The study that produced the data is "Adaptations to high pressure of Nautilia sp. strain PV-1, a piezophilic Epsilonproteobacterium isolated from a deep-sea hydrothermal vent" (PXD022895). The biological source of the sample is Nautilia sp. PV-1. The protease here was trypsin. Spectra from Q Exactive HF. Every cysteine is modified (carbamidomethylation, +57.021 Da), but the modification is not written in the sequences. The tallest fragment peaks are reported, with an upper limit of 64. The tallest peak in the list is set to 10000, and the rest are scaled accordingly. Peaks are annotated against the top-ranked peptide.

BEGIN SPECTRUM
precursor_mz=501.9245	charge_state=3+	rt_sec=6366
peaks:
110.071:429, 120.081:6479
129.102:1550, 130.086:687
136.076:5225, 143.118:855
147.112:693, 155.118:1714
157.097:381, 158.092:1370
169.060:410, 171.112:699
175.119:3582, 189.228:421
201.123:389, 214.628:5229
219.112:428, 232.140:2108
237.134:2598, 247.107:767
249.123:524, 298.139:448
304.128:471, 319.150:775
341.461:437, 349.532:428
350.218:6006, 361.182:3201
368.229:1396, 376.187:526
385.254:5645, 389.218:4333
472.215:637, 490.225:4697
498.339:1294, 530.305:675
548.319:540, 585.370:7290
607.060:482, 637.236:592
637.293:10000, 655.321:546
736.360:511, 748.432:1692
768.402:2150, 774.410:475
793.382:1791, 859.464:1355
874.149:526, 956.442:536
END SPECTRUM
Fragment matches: y1 +R 175.119 | y2 +G 232.140 | y3 +E 361.182 | y4 +E 490.225 | y5 +F 637.293 | y5++ 319.150 | y6 +V 736.360 | y7 +G 793.382 | y8 +Y 956.442 | b2 +VH 237.134 | b3 +L 350.218 | b5 +PT 548.319 | b7 +YG 768.402 | y1-NH3 158.092 | y4-H2O 472.215 | b5-H2O 530.305 | GV-CO internal 129.102 | GV internal 157.097 | VFE internal 376.187 | immonium H 110.071 | immonium F 120.081 | immonium Y 136.076
Sequence: VHLPTYGVFEEGR [99%]
PTMs: none
Calculated monoisotopic mass: 1502.7518 Da
Precursor error: -0.1 ppm
Bonds covered: 10 of 12
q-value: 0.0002
Protein match: Nitrilase/cyanide hydratase and apolipoprotein N-acyltransferase (NAMH_0332, B9L7Z7)
Observed mass: 1502.752 Da
Order taken from the database: V1-H2, P4-T5